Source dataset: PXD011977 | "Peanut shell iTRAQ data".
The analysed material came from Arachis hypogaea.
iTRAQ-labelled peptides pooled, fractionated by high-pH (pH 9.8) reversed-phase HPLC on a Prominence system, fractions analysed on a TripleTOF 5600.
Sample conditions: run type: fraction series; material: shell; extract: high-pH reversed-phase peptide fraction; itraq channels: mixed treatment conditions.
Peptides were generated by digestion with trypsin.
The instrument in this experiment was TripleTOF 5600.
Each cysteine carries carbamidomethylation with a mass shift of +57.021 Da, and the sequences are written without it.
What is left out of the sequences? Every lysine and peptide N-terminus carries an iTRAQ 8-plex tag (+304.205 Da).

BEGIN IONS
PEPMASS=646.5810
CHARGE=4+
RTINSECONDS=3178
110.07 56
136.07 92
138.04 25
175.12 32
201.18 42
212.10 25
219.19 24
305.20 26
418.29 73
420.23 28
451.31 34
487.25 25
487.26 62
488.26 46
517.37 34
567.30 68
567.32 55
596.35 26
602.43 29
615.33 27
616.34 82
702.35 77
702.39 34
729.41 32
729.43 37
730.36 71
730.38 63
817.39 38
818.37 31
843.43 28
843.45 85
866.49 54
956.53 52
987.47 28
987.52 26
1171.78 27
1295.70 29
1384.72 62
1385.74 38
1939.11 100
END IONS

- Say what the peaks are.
  175.12	y1
487.26	y4
615.33	y6
702.35	y7
817.39	y8
987.47	y10
567.30	b2
730.36	b3
843.45	b4
956.53	b5
1384.72	b9
1295.70	b8-H2O
702.39	a3
136.07	imm(Y)
1385.74	b9 iso1

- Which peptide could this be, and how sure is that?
  FDYILTQQALVAVDSGAPTNR, probability 99%

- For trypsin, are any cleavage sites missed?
  Count: 0.

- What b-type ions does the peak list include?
  b2, b3, b4, b5 and b9.

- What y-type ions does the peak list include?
  y1, y4, y6, y7, y8 and y10.

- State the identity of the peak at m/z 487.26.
  The ion y4 accounts for m/z 487.26: the last 4 residues (PTNR), charge 1+.